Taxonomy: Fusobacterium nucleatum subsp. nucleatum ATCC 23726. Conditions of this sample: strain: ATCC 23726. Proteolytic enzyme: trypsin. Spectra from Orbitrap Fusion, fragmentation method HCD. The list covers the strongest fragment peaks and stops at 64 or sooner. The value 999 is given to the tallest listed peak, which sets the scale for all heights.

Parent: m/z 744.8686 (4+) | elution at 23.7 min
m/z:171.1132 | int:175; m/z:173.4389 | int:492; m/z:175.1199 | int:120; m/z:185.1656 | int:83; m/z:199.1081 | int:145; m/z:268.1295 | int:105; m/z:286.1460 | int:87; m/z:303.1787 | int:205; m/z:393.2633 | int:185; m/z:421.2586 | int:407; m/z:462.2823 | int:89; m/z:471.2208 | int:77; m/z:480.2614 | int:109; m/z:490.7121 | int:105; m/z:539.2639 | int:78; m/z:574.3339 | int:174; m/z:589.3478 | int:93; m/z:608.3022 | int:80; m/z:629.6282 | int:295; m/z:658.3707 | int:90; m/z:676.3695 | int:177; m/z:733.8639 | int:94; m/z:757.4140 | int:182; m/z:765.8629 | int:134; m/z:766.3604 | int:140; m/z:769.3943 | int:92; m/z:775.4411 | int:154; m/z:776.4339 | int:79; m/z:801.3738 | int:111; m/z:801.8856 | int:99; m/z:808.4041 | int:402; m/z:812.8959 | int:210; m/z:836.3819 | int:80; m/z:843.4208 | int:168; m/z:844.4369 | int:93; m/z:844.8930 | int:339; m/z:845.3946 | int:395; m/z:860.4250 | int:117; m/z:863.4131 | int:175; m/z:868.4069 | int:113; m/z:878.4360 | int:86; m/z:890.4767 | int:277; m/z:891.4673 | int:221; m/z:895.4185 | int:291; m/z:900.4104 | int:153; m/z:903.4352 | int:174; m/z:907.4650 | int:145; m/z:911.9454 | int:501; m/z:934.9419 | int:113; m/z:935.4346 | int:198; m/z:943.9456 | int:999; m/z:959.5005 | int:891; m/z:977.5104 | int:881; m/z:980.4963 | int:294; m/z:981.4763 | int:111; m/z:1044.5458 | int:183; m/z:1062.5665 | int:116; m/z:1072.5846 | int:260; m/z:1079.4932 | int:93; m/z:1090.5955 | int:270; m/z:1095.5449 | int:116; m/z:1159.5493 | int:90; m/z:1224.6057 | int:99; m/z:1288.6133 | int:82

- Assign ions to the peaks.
  * 175.1199 = y1
* 303.1787 = y3
* 574.3339 = y6
* 808.4041 = y8
* 907.4650 = y9
* 1044.5458 = y10
* 1159.5493 = y11
* 1288.6133 = y12
* 765.8629 = y14++
* 801.3738 = y15++
* 844.8930 = y16++
* 895.4185 = y17++
* 943.9456 = y18++
* 629.6282 = y18+++
* 421.2586 = b4
* 589.3478 = b6
* 775.4411 = b8
* 890.4767 = b9
* 977.5104 = b10
* 1090.5955 = b11
* 1224.6057 = y12-CH4SO
* 812.8959 = y16-CH4SO++
* 836.3819 = y16-NH3++
* 863.4131 = y17-CH4SO++
* 911.9454 = y18-CH4SO++
* 934.9419 = y18-H2O++
* 935.4346 = y18-NH3++
* 658.3707 = b7-H2O
* 959.5005 = b10-H2O
* 480.2614 = b10-H2O++
* 1072.5846 = b11-H2O
* 185.1656 = a2
* 393.2633 = a4
* 171.1132 = IG internal
* 199.1081 = PT internal
* 471.2208 = PTSAN internal
* 766.3604 = y14++ M+1
* 845.3946 = y16++ M+1

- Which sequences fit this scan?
  VLAHPASVDSIPTSANQEDHVSM[Oxidation]GTIGAR, 0.99

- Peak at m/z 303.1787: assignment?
  For m/z 303.1787, the assignment is y3: the last 3 residues (GAR), charge 1+.

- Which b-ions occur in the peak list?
  b4, b6, b8, b9, b10 and b11.

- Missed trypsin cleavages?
  No site was missed.